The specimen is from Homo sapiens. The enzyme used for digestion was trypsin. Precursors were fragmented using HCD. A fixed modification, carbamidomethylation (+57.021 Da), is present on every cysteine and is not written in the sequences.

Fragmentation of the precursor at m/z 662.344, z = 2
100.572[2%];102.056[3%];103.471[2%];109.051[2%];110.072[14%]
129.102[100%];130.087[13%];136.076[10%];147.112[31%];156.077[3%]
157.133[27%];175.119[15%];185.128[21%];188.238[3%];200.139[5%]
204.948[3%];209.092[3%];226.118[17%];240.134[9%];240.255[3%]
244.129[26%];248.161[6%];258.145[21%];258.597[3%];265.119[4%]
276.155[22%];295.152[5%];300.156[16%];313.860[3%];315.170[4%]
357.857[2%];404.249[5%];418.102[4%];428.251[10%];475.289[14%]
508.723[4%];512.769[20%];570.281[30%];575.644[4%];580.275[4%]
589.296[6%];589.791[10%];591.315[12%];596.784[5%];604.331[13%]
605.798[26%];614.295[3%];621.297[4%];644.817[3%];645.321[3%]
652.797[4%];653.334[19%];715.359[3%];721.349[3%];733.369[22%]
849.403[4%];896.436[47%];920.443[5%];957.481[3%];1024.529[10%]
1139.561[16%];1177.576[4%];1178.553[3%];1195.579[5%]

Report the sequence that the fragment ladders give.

For precursor m/z 662.344 and charge 2+: neutral mass 1322.673 Da.

y series, C-terminal residue first, counted from water plus a proton (19.018):
y1 147.112: +128.094 = K
y2 276.155: +129.043 = E
y3 404.249: +128.094 = K
y4 475.289: +71.040 = A
y5 604.331: +129.042 = E
y6 733.369: +129.038 = E
y7 896.436: +163.067 = Y
y8 1024.529: +128.093 = K
y9 1139.561: +115.032 = D
From: last y ion; to: whole peptide (MH+); difference: 184.12 = tentatively A + L/I, order unknown

Take a proton (1.007) as the start and read the b series from the N-terminus:
b2 185.128: +184.121 = tentatively A + L/I, order unknown
b3 300.156: +115.028 = D
b4 428.251: +128.095 = K
b5 591.315: +163.064 = Y
b7 849.403: +258.088 = tentatively E + E
b8 920.443: +71.040 = A
b10 1177.576: +257.133 = tentatively A + W, or E + K, or R + T, order unknown
Step from the final b ion to the whole peptide (MH+ - H2O): 128.09 = K

So far the sequence reads [gap 184.121]DKYEEAKEK, with masses in place of the unread parts.

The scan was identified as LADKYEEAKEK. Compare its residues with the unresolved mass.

LA weighs 184.121, for the gap of 184.121.
Calculated mass 1322.672 Da; observed 1322.673 Da.

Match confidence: high
Identified fragments: y1-H2O at 129.102; y7 at 896.436; y1 at 147.112; y9 2+ at 570.281; a2 at 157.133; int(DK) at 244.129; y10 2+ at 605.798; y2 at 276.155; y6 at 733.369; b2 at 185.128; y2-H2O at 258.145; y8 2+ at 512.769; parent-H2O 2+ at 653.334; b3 at 300.156; y9 at 1139.561; y4 at 475.289; y1-NH3 at 130.087; y5 at 604.331; b5 at 591.315; y8 at 1024.529; b4 at 428.251; imm. Y at 136.076; b10 2+ at 589.296; y3 at 404.249; int(AK) at 200.139; b8 at 920.443; b10 at 1177.576; b7 at 849.403; b10-H2O 2+ at 580.275; y6-H2O at 715.359; imm. E at 102.056